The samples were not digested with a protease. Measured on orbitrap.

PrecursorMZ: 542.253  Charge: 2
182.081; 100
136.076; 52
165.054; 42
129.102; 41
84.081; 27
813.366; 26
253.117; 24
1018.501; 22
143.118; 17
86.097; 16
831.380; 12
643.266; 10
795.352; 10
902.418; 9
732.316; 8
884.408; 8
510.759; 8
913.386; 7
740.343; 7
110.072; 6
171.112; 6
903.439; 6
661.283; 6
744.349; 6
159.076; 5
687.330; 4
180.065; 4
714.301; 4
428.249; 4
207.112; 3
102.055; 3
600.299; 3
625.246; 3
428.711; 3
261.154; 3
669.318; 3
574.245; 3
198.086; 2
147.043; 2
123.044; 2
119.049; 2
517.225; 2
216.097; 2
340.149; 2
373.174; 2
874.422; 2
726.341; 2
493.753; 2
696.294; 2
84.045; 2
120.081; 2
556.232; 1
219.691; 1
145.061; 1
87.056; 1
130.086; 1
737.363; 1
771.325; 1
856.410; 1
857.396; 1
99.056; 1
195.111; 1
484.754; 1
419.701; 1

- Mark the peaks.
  {"84.045": "imm E-H2O", "84.081": "imm K-NH3", "86.097": "imm L/I", "102.055": "imm E", "136.076": "imm Y", "143.118": "a2", "145.061": "internal-GS", "159.076": "internal-SA", "171.112": "b2", "182.081": "y1", "198.086": "internal-GSA-H2O", "216.097": "internal-GSA", "253.117": "y2", "340.149": "y3", "428.249": "b4", "600.299": "b6", "669.318": "b7-H2O", "687.330": "b7", "726.341": "b8-H2O", "744.349": "b8", "813.366": "b9-H2O", "831.380": "b9", "874.422": "a10", "884.408": "b10-H2O", "902.418": "b10", "913.386": "y9"}

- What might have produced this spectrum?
  GLKEDGSGSAY
Reliability: 99%

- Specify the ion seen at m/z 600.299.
  Ion: b6. m/z: 600.299. Corresponds to the first 6 residues (GLKEDG), charge 1+.